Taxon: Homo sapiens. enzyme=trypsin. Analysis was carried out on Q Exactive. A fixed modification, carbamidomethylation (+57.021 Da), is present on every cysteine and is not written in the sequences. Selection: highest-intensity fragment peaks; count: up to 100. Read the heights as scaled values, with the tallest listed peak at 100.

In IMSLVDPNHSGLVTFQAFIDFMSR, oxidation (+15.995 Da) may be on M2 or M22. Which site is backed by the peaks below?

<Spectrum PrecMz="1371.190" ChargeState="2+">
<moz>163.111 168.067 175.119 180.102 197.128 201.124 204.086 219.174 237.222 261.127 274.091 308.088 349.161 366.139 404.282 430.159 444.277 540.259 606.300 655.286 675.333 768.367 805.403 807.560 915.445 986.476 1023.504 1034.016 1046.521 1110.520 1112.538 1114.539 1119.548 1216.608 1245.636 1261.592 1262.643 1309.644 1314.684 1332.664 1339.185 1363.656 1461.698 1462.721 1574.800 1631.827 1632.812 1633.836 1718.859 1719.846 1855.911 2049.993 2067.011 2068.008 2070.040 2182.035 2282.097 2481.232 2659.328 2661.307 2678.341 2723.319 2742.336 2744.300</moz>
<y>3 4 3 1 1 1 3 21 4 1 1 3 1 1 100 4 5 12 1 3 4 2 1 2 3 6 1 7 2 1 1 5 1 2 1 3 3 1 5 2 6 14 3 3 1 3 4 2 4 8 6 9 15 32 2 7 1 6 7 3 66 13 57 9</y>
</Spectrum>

The modified site is M2, giving IM(ox)SLVDPNHSGLVTFQAFIDFMSR. There is a fit between y4 at 540.259, y18 at 2067.011 and y19 at 2182.035 and M2, and none between y4 at 540.259, y18 at 2067.011 and y19 at 2182.035 and M22.

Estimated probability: 0.90
Peak annotations: y1 175.119, b2-CH4SO 197.128, b2 261.127, int(PNH) 349.161, y4 540.259, int(PNHSGL) 606.300, y5 655.286, b6 675.333, y6 768.367, b15-H2O^2 805.403, y7 915.445, y8 986.476, b9 1023.504, y18^2 1034.016, b10-CH4SO 1046.521, b10 1110.520, y9 1114.539, y10 1261.592, y12 1461.698, b14-H2O 1462.721, y13 1574.800, y14 1631.827, y15 1718.859, y16 1855.911, y18-NH3 2049.993, y18 2067.011, y18+i 2068.008, b19-NH3 2070.040, y19 2182.035, y22 2481.232